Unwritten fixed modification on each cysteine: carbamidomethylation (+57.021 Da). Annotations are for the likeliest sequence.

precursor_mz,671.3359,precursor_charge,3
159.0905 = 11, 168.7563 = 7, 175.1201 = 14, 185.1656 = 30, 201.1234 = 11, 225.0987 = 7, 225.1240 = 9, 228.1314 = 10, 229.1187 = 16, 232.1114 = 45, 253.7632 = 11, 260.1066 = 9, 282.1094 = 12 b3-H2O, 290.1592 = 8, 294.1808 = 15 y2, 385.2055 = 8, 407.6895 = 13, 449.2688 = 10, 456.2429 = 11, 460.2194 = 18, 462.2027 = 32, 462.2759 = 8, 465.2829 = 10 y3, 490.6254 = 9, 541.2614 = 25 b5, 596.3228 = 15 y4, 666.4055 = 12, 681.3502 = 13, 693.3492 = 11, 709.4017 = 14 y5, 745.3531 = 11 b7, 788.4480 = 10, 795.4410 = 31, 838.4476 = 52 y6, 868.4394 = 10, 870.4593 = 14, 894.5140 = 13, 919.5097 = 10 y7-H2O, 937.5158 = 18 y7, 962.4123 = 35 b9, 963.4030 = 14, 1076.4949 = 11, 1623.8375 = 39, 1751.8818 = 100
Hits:
- DPSIQGFCGIVEIMK(carb)FK (fairly high, 90%)
Elemental formula: C90H142N22O26S2
Bonds covered: 9 of 16
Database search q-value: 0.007
Species: Nematostella vectensis

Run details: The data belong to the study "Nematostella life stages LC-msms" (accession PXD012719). In terms of species, the sample is from Nematostella vectensis. Enzyme used for proteolysis: trypsin. Run on Q Exactive. Multiply charged fragments may be listed at their singly charged m/z, since the data were charge-deconvoluted.